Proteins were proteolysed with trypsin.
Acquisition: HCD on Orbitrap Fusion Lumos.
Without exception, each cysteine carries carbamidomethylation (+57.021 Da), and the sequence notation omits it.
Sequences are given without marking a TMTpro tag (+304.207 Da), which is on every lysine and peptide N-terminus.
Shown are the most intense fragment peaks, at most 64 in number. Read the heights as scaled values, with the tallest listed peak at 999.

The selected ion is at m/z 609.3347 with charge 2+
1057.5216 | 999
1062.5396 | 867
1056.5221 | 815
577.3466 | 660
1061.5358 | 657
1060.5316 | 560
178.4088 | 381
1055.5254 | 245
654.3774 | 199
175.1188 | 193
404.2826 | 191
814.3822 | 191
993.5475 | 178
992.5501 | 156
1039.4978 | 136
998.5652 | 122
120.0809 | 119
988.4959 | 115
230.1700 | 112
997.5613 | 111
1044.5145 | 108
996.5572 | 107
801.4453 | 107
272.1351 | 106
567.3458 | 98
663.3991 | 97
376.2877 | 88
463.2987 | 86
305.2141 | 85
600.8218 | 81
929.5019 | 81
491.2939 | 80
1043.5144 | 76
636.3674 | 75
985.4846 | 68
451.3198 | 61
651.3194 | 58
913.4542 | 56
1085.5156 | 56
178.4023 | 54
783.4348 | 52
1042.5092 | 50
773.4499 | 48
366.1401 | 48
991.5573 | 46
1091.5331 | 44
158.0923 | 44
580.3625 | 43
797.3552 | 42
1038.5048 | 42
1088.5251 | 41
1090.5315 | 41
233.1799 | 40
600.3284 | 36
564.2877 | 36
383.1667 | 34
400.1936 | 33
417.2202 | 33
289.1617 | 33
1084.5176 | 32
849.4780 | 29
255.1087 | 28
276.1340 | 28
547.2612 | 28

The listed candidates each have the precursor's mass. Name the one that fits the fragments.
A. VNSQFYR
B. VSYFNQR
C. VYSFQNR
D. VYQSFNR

The peptide is VYSFQNR (C). Number of matched b and y ions: 3 for A, 7 for B, 11 for C and 7 for D.

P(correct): 0.99
Explained peaks: F immonium at 120.0809 | y1-NH3 at 158.0923 | y1 at 175.1188 | y2-NH3 at 272.1351 | y2 at 289.1617 | cleaved tag at 305.2141 | a1 at 376.2877 | y3-NH3 at 400.1936 | b1 at 404.2826 | y3 at 417.2202 | y4-NH3 at 547.2612 | y4 at 564.2877 | b2 at 567.3458 | parent-H2O++ at 600.3284 | parent-NH3++ at 600.8218 | b3-H2O at 636.3674 | y5 at 651.3194 | b3 at 654.3774 | a4 at 773.4499 | b4-H2O at 783.4348 | y6-NH3 at 797.3552 | b4 at 801.4453 | y6 at 814.3822 | b5 at 929.5019